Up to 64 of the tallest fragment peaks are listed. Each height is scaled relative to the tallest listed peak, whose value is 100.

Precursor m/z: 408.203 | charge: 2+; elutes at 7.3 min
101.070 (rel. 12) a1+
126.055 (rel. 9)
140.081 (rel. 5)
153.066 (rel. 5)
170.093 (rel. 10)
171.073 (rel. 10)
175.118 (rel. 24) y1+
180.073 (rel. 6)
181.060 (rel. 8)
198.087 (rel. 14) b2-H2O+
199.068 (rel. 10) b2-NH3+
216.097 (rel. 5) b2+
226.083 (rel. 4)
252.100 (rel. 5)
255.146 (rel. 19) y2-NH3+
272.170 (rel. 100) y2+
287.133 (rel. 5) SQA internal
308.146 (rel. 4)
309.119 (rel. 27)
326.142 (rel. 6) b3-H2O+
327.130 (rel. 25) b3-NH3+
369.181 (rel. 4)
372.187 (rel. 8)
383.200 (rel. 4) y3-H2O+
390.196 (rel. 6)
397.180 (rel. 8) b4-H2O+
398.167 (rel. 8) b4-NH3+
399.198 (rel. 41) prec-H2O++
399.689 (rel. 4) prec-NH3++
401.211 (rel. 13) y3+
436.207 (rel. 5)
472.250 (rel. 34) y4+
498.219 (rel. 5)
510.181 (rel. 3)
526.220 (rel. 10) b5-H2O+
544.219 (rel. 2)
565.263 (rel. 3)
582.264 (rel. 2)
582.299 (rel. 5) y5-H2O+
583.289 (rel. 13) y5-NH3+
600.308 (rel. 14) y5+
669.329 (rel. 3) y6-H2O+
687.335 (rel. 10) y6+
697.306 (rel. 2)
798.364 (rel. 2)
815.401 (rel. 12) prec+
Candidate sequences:
1. QSQAEPR (prob. 0.99)
Modifications: none
Elemental formula: C32H54N12O13
Backbone bonds with an ion: 6 of 6
Neutral mass: 814.391 Da
Order not shown by the fragments: none

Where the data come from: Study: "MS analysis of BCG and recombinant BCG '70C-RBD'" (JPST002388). Sample conditions: organism: Mycobacterium bovis BCG; medium: Sauton medium; extract: SDS-PAGE gel band, in-gel trypsin digest. Enzyme used for proteolysis: trypsin. The peptides were measured on TripleTOF 5600.